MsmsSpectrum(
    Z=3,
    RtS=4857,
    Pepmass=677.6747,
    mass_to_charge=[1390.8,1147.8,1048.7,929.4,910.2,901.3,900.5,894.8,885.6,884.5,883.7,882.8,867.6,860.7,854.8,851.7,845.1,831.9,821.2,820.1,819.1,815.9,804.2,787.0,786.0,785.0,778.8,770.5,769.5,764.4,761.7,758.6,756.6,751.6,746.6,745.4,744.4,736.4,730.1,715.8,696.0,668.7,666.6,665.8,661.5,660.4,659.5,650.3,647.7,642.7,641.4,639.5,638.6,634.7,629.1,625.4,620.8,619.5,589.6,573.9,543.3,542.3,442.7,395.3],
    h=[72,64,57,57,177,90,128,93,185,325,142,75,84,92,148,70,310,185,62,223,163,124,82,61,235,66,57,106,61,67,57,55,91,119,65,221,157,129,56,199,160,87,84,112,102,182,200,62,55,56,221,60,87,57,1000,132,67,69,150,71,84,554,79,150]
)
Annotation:
| m/z | ion |
|---|---|
| 542.3 | y4 |
| 884.5 | y7 |
| 641.4 | y5 |
| 745.4 | b13++ |
| 819.1 | b14++ |
| 696.0 | b12++ |
| 395.3 | y3 |
| 625.4 | b6-H2O |
| 900.5 | b15++ |
| 815.9 | y13++ |
| 751.6 | y12++ |
| 770.5 | y6 |
| 638.6 | y10++ |
| 543.3 | y4 isotope |
| 1390.8 | b12 |
| 573.9 | y9++ |
| 1147.8 | b10 |
| 1048.7 | b9 |
Matches:
  ELASEILEYVNEVFYGR (firm, 99%)
Mods: none | Calculated mass: 2029.9997 Da | Error: +1.3 ppm | Cleavages seen: 11 of 16 | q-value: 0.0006 | Source protein: TPR repeat (SAMN02745229_00308, A0A1M5QGN3) | Residues: 64-80 | Taxon: Butyrivibrio fibrisolvens | Order not fixed by the main ion series: E1-S4, G16-R17

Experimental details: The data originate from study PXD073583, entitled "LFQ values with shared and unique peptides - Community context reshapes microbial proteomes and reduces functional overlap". Cell pellets sonicated, proteins separated by SDS-PAGE with in-gel digestion, or S-Trap plus basic pH reversed-phase fractionation for pairwise pellets; supernatants enriched with StrataClean beads then gel. C18 nanoLC, CID data-dependent MS/MS on LTQ Orbitrap, Velos Pro or Elite. Sample conditions: medium: YCFA medium. Proteolysis: trypsin. Frag. method: CID. Fragment tolerance: 0.5 m/z.